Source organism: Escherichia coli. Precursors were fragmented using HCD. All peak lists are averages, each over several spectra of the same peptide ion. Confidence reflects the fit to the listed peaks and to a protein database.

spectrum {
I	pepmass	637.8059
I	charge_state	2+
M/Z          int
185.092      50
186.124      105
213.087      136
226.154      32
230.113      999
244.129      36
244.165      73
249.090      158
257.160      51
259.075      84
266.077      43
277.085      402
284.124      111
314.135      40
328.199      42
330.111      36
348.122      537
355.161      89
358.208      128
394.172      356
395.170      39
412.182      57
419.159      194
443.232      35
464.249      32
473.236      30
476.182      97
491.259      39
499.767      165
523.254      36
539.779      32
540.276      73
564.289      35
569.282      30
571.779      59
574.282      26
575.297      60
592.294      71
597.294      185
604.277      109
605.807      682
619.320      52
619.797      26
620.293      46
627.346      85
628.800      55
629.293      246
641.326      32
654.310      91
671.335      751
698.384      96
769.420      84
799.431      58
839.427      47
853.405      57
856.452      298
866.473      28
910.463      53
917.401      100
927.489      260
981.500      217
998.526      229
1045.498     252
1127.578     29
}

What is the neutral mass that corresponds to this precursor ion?
It comes to 1273.597 Da, via (m/z − 1.00728) × 2.

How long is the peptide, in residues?
12 amino acid residues.

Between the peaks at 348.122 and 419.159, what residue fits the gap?
Gap of 71.037 observed, consistent with residue mass 71.037 for alanine (A).

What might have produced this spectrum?
#1 M[Oxidation]EAAGKPTDKPN 99%

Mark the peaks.
186.124,int. GK
213.087,y2-NH3
226.154,int. KP
230.113,y2
244.129,int. DK
249.090,a2
257.160,int. AGK
259.075,b2-H2O
277.085,b2
284.124,b3-CH4SO
314.135,int. PTD
328.199,int. AAGK
330.111,b3-H2O
348.122,b3
355.161,b4-CH4SO
358.208,y3
412.182,b5-CH4SO
419.159,b4
464.249,y9²⁺
473.236,y4
476.182,b5
491.259,y10-NH3²⁺
499.767,y10²⁺
523.254,b10²⁺
540.276,b6-CH4SO
564.289,y11²⁺
571.779,b11²⁺
574.282,y5
604.277,b6
605.807,precursor-CH4SO²⁺
628.800,precursor-H2O²⁺
629.293,precursor-NH3²⁺
654.310,y6-NH3
671.335,y6
799.431,y7
839.427,y8-NH3
853.405,b9-CH4SO
856.452,y8
910.463,y9-NH3
917.401,b9
927.489,y9
981.500,y10-NH3
998.526,y10
1045.498,b10
1127.578,y11